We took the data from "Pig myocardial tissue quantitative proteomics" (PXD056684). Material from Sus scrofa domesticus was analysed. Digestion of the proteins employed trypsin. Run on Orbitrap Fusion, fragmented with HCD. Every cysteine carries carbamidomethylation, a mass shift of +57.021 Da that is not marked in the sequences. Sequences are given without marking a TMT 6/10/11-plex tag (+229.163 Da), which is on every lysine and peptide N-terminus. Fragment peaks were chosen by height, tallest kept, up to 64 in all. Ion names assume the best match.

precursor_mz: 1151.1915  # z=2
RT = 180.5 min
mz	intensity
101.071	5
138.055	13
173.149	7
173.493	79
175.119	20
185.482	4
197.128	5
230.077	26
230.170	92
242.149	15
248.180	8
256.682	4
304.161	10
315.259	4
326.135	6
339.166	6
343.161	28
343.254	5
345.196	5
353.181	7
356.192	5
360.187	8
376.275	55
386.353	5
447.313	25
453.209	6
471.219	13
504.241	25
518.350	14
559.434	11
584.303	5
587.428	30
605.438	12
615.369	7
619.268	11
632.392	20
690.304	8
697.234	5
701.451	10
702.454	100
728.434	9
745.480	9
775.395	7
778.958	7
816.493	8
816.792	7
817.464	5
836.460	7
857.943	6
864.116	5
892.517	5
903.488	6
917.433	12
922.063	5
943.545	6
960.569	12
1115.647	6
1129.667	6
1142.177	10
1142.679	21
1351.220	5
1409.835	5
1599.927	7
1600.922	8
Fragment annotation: y1 = 376.28, y2 = 447.31, y3 = 518.35, y4 = 632.39, y5 = 745.48, y7 = 960.57, y13 = 1599.93, b1 = 587.43, b2 = 702.45, b3 = 816.49, b6 = 1115.65, b9++ = 728.43, b10++ = 778.96, b12++ = 892.52, y4-NH3 = 615.37, y7-NH3 = 943.55, a1 = 559.43, prec-H2O++ = 1142.18, prec-NH3++ = 1142.68, int. N[+0.9840]NL = 343.16, intact tag = 230.17, y13 isotope = 1600.92
Ranked matches: {"KN[+0.9840]NLGELINTLNAAK": 0.98}
Mods: deamidation on N2 | Molecular formula: C93[13C]12H180N23[15N]3O30 | Precursor error: +0.5 ppm | Share of listed intensity explained: 54% | Bonds covered: 11 of 14 | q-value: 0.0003 | Residues the ladder does not order: L4-E6